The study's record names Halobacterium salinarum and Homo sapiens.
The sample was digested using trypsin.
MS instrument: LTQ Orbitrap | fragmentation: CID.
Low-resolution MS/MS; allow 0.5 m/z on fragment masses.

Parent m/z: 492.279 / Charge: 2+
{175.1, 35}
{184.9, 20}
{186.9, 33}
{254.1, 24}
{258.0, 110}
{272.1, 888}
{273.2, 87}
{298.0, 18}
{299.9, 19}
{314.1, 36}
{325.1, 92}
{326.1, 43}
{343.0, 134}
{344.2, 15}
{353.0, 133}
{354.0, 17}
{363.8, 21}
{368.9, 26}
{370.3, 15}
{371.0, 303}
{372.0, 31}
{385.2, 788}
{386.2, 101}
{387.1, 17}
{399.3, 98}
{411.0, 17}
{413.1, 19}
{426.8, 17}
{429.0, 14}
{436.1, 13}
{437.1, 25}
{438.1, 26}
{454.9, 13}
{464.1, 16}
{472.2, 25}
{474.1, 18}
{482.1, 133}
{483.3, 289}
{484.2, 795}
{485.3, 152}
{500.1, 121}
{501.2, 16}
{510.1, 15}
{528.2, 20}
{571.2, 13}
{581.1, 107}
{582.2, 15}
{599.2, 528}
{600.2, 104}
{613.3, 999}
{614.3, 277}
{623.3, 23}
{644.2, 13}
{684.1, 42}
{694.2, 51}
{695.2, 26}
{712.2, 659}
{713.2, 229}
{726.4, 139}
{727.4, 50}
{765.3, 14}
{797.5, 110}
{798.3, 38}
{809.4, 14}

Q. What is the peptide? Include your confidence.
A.
1. ADALEVIPR [very strong, 99%]

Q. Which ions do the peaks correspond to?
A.
y1: 175.1
b2: 186.9
y2-H2O: 254.1
b3: 258.0
y2: 272.1
b4-H2O: 353.0
b4-H2O isotope: 354.0
y6^2+: 363.8
b4: 371.0
b4 isotope: 372.0
y3: 385.2
y3 isotope: 386.2
y7^2+: 399.3
a5: 472.2
b5-H2O: 482.1
p-H2O^2+: 483.3
y4: 484.2
y4 isotope: 485.3
b5: 500.1
b5 isotope: 501.2
b6-H2O: 581.1
b6-H2O isotope: 582.2
b6: 599.2
b6 isotope: 600.2
y5: 613.3
y5 isotope: 614.3
b7-H2O: 694.2
b7-H2O isotope: 695.2
b7: 712.2
b7 isotope: 713.2
y6: 726.4
y6 isotope: 727.4
y7: 797.5
y7 isotope: 798.3

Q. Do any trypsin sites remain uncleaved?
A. Zero.

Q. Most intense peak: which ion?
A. m/z 613.3: y5, the last 5 residues (EVIPR), charge 1+.

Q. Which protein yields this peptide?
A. Thermosome subunit alpha (thsA, Q9HN70, Halobacterium salinarum), residues 438 to 446.